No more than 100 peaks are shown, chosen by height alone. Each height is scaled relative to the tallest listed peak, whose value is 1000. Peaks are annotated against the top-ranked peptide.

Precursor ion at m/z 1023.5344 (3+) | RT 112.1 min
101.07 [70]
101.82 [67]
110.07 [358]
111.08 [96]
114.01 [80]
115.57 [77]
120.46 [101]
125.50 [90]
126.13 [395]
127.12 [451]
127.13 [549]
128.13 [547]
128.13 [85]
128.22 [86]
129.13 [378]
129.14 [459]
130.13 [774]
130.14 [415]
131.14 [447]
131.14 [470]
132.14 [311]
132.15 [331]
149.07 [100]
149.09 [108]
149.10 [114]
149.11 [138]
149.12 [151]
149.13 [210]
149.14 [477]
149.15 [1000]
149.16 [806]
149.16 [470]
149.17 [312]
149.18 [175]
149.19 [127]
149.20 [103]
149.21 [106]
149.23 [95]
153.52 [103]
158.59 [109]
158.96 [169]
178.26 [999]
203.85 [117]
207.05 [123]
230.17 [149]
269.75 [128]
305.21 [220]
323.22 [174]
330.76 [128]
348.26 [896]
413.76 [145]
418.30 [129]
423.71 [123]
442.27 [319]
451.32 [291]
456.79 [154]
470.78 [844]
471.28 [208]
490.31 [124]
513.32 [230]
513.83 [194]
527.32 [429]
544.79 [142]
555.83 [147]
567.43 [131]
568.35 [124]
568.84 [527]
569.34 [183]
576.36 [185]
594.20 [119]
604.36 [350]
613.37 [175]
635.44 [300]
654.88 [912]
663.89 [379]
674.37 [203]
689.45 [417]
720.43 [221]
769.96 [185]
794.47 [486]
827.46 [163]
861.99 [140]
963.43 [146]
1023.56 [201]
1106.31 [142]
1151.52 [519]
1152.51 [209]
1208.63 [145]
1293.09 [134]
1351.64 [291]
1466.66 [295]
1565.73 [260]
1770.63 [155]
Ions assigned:
418.30,b1
576.36,b3
689.45,b4
413.76,b5^2+
442.27,b6^2+
470.78,b7^2+
527.32,b8^2+
613.37,b10^2+
663.89,b11^2+
720.43,b12^2+
769.96,b13^2+
963.43,y8-CH4SO
1151.52,y10-CH4SO
1351.64,y12-CH4SO
1466.66,y13-CH4SO
1565.73,y14-CH4SO
568.84,b9-H2O^2+
604.36,b10-H2O^2+
654.88,b11-H2O^2+
861.99,b15-H2O^2+
110.07,imm(H)
305.21,tag ion
126.13,tag reporter
127.12,tag reporter
127.13,tag reporter
128.13,tag reporter
128.13,tag reporter
129.13,tag reporter
129.14,tag reporter
130.13,tag reporter
130.14,tag reporter
131.14,tag reporter
131.14,tag reporter
132.14,tag reporter
132.15,tag reporter
471.28,b7^2+ iso1
569.34,b9-H2O^2+ iso1
Leading candidate: [TMTpro]-LGTLHGGLTATLVDSISTMALM[Oxidation]C[Carbamidomethyl]TER - 0.45 / [TMTpro]-LGTLHGGLTATLVDSISTM[Oxidation]ALMC[Carbamidomethyl]TER - 0.45
The fragments leave the site open.
Protein match: Acyl-coenzyme A thioesterase 13 (Acot13, Q9CQR4)
Measured neutral mass: 3067.581 Da

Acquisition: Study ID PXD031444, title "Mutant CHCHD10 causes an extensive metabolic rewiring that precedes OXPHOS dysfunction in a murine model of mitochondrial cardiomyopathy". The sample analysed here came from Mus musculus. Conditions of this sample: material: heart. Proteins were digested with trypsin. The fragmentation method was HCD, and the measurements were made on Orbitrap Fusion Lumos.